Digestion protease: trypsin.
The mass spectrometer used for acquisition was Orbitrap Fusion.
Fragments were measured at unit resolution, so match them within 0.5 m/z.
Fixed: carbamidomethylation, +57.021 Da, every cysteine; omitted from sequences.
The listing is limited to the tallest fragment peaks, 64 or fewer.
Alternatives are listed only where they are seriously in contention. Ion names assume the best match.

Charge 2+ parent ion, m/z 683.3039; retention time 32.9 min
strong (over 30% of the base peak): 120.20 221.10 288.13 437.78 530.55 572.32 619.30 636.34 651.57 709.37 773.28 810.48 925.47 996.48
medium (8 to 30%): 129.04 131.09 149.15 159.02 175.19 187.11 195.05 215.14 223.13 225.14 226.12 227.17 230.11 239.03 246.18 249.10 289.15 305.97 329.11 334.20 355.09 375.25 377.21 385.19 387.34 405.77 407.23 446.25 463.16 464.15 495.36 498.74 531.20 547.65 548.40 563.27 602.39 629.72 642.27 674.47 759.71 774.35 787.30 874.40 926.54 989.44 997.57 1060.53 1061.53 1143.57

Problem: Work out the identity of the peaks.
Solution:
288.13 → b3-H2O
636.34 → y5
120.20 → imm(F)
773.28 → y6
619.30 → y5-NH3
437.78 → y7²⁺
874.40 → y7
774.35 → y6 isotope
674.47 → p-H2O²⁺
175.19 → y1
989.44 → y8
387.34 → y6²⁺
1060.53 → y9
375.25 → y3-H2O
495.36 → y8²⁺
787.30 → b8
131.09 → a2
246.18 → y2
377.21 → b4
1061.53 → y9 isotope

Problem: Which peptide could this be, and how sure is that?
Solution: GTFADTHGWM[Oxidation]AR (almost certain)

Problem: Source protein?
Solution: Branched-chain-amino-acid aminotransferase (ilvE, A0R066), residues 355 to 366.